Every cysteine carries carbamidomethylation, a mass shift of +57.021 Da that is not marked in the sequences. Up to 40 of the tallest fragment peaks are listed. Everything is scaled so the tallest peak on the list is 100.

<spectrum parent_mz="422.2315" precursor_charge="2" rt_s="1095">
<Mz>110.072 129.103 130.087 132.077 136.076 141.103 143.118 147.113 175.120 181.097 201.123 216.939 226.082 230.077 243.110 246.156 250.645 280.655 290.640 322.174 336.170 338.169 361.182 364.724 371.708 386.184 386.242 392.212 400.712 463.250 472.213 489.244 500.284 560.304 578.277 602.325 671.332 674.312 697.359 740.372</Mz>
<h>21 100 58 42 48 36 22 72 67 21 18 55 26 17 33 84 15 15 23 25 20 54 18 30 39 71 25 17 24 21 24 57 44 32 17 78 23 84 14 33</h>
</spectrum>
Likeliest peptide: TVT(-h2o)PASSAK
Match confidence: 0.90
Calculated monoisotopic mass: 842.4498 Da
Precursor error: -1.6 ppm
Share of listed intensity explained: 26%
Cleavages seen: 6 of 8
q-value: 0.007
Protein: Dihydropyrimidinase-related protein 2 (DPYSL2, Q16555)
Residues: 512-520
Species: Homo sapiens
Ion assignments:
  129.10 y1-H2O+
  130.09 y1-NH3+
  147.11 y1+
  201.12 b2+
  280.66 y6++
  322.17 y7++
  371.71 y8++
  392.21 y4+
  463.25 y5+
  560.30 y6+

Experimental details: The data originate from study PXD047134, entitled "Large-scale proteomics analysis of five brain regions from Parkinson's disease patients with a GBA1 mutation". The sample originates from Homo sapiens. Recorded for this sample: material: brain tissue; clinical group: idiopathic Parkinson's disease. The proteins underwent trypsin digestion. For these measurements the instrument was Q Exactive HF and fragmentation was done by HCD.